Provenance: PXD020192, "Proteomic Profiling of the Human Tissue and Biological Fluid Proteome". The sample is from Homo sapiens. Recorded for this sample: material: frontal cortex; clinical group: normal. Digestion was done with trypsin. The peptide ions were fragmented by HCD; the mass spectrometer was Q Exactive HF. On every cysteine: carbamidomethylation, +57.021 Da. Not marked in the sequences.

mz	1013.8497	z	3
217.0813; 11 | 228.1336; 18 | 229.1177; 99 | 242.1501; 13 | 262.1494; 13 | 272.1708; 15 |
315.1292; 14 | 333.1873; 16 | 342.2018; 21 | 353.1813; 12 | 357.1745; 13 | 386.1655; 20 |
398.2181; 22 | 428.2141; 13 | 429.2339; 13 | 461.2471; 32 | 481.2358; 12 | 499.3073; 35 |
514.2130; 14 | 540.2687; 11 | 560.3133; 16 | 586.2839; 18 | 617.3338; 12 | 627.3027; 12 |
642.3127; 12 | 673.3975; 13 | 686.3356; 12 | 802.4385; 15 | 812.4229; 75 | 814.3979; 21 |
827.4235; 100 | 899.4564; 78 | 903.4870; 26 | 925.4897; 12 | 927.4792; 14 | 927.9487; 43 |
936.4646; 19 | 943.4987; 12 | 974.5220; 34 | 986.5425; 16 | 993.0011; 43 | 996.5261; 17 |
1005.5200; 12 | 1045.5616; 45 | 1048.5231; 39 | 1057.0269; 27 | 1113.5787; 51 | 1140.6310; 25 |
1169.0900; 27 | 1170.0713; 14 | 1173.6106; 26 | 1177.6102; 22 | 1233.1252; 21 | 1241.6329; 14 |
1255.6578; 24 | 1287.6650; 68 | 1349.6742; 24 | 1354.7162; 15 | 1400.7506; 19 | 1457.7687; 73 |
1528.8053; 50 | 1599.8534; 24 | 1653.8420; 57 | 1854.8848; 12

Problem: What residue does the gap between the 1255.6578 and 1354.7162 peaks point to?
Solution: Between the peaks lies a gap of 99.0584, matching valine (V), for which the residue mass is 99.0684.

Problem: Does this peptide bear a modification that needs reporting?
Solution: Yes, as follows: dioxidation on W11.

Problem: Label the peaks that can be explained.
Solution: y2 = 272.1708, y7 = 812.4229, y8 = 899.4564, y10 = 1140.6310, y11 = 1255.6578, y12 = 1354.7162, y15 = 1653.8420, y15++ = 827.4235, y16++ = 936.4646, y17++ = 993.0011, y18++ = 1057.0269, y19++ = 1113.5787, y20++ = 1177.6102, y21++ = 1241.6329, y23++ = 1349.6742, b2 = 229.1177, b3 = 342.2018, b4 = 429.2339, b6 = 686.3356, b7 = 814.3979, b8 = 927.4792, y16-NH3 = 1854.8848, y16-NH3++ = 927.9487, y18-NH3++ = 1048.5231, y20-NH3++ = 1169.0900, y21-NH3++ = 1233.1252, b5-H2O = 540.2687, internal SE = 217.0813, internal NL = 228.1336, internal QL = 242.1501, internal EQQ = 386.1655, internal PSDVD = 514.2130, internal PSDVDK = 642.3127

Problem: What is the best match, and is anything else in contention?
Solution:
#1 VELSEQQLQLW(diox)PSDVDKLSPTDNLPR | 90%